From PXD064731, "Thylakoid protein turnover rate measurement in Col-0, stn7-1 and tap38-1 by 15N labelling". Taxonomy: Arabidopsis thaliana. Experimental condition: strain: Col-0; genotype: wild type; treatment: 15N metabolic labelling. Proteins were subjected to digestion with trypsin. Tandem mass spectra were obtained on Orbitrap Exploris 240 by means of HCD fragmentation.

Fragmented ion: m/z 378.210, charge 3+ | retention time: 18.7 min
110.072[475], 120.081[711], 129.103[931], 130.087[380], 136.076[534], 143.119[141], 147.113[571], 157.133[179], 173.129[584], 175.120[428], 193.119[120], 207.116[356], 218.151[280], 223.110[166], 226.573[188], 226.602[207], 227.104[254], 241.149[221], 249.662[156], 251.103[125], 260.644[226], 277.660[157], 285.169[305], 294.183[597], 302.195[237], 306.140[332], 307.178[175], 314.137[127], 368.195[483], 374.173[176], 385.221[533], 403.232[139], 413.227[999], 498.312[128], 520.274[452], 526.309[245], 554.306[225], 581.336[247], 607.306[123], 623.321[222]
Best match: RQQLSPEFK 0.99
Mods: none; Share of listed intensity explained: 49%; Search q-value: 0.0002; Precursor neutral mass: 1131.608 Da; Stretches of unproven order: R1-Q2, P6-E7
Peak annotations: b3 413.227, y1-H2O 129.103, imm(F) 120.081, y2 294.183, y1 147.113, y4 520.274, y1-NH3 130.087, b3(2+) 207.116, b2 285.169, b4 526.309, y4(2+) 260.644, int PEF 374.173, b5(2+) 307.178, int SPE 314.137, y5 607.306